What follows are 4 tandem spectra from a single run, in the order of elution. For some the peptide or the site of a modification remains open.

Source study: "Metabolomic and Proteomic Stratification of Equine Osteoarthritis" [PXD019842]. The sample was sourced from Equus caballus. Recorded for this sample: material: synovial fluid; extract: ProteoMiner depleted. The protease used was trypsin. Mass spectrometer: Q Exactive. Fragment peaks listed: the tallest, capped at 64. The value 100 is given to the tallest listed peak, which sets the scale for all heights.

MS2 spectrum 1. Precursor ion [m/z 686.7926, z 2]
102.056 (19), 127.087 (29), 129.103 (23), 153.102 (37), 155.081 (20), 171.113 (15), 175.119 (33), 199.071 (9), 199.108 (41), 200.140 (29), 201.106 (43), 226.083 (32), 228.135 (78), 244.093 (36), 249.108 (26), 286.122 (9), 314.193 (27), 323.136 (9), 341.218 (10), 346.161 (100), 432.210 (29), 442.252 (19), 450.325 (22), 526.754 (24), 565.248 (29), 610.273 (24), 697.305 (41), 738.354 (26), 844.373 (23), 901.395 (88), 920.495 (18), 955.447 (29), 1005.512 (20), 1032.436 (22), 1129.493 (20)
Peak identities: 102.056 [a1]; 175.119 [y1]; 226.083 [b2-18]; 244.093 [b2]; 286.122 [internal PMG]; 314.193 [y2-17]; 323.136 [b3-18]; 442.252 [y3-17]; 565.248 [y9^2+]; 610.273 [y4]; 697.305 [y5]; 844.373 [y6]; 901.395 [y7]; 1032.436 [y8]; 1129.493 [y9]
Leading candidate: ENPMGFSC[Trioxidation]QRR, fairly high, 90%

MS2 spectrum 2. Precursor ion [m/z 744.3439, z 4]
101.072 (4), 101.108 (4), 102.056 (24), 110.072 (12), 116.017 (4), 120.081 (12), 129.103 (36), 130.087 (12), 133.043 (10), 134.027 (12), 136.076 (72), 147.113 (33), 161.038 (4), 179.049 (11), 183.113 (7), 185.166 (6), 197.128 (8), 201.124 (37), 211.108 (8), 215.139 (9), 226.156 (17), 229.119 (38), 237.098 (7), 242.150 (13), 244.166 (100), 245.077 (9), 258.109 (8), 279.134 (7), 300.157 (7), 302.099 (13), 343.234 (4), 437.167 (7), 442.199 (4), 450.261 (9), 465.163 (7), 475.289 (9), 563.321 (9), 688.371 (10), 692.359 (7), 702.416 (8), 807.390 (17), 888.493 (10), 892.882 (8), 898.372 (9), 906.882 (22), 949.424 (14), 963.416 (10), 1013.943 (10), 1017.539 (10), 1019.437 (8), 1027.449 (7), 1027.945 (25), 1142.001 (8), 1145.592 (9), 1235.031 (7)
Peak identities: no assignments
Leading candidate: no reliable match

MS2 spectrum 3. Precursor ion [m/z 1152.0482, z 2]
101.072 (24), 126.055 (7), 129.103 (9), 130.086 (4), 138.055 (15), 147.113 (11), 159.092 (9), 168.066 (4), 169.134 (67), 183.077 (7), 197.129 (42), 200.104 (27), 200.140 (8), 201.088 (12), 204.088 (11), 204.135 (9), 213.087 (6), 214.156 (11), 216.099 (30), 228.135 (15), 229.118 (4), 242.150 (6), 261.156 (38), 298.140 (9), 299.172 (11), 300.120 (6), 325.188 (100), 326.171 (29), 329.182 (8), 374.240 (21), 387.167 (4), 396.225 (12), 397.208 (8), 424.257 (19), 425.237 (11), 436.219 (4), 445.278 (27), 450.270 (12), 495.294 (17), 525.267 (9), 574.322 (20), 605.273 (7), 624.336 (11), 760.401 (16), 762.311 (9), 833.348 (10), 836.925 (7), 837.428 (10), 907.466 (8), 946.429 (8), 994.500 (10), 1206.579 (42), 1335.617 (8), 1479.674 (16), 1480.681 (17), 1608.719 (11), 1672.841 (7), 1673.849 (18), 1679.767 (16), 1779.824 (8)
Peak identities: 101.072 [imm Q]; 129.103 [y1-18]; 130.086 [y1-17]; 147.113 [y1]; 159.092 [imm W]; 183.077 [b2-18]; 201.088 [b2]; 204.135 [y2]; 228.135 [internal LGG]; 242.150 [internal ALG]; 261.156 [y3]; 298.140 [b3]; 299.172 [internal QVA]; 300.120 [internal PDS]; 325.188 [internal PVQ]; 326.171 [internal Q[Deamidated]PV]; 374.240 [y4]; 387.167 [internal WEA]; 397.208 [b4]; 424.257 [internal PVQV]; 445.278 [y5]; 495.294 [internal PVQVA]; 525.267 [b5]; 574.322 [y6]; 624.336 [b6]; 760.401 [y7]; 762.311 [internal PDSFWE]; 907.466 [y8]; 994.500 [y9]; 1206.579 [y11]; 1335.617 [y12]; 1479.674 [y14]; 1480.681 [y14 13C]; 1608.719 [y15]; 1679.767 [y16]
Leading candidate: AQ[Deamidated]PVQVAEGSEPDSFWEALGGK, medium, 70%; else AQPVQ[Deamidated]VAEGSEPDSFWEALGGK, very low, 20%
These differ only in where the modification sits.

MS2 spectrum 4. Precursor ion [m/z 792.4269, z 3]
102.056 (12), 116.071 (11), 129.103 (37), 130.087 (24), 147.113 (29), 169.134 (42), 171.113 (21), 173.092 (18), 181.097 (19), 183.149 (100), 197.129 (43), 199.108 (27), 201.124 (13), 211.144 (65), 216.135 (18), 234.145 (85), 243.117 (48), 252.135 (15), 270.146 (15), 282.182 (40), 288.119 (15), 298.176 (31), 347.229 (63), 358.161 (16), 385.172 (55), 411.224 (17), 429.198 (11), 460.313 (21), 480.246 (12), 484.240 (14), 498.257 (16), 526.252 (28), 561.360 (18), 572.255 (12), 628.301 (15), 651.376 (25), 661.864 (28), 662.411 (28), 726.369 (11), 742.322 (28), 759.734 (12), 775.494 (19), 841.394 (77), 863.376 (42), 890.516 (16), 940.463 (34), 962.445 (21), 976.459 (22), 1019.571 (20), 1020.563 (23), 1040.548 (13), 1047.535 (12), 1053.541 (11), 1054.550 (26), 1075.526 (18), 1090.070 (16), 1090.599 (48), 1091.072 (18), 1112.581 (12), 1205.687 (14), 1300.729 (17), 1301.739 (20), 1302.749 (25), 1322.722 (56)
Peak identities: 102.056 [imm E]; 129.103 [y1-18]; 130.087 [y1-17]; 147.113 [y1]; 169.134 [a2]; 197.129 [b2]; 216.135 [y2-18]; 234.145 [y2]; 252.135 [internal PTA-18]; 270.146 [internal PTA]; 282.182 [internal PLA]; 288.119 [internal TAD]; 298.176 [b3]; 347.229 [y3]; 358.161 [internal DLE]; 385.172 [internal PTAD]; 411.224 [internal PLAE]; 429.198 [internal ADLE]; 460.313 [y4]; 484.240 [b5]; 498.257 [internal PTADL]; 526.252 [internal PLAED]; 561.360 [y5]; 662.411 [y6]; 726.369 [b7]; 775.494 [y7]; 863.376 [b8]; 890.516 [y8]; 962.445 [b9]; 1019.571 [y9]; 1047.535 [a10]; 1075.526 [b10]; 1090.070 [y20^2+]; 1090.599 [y10]; 1300.729 [y12]; 1301.739 [y12 13C]; 1302.749 [y12 13C2]
Leading candidate: VPTADLEDVLPLAEDITTILSK with a sodium ion in place of a proton (+21.982 Da); the site is not settled, fairly high, 90%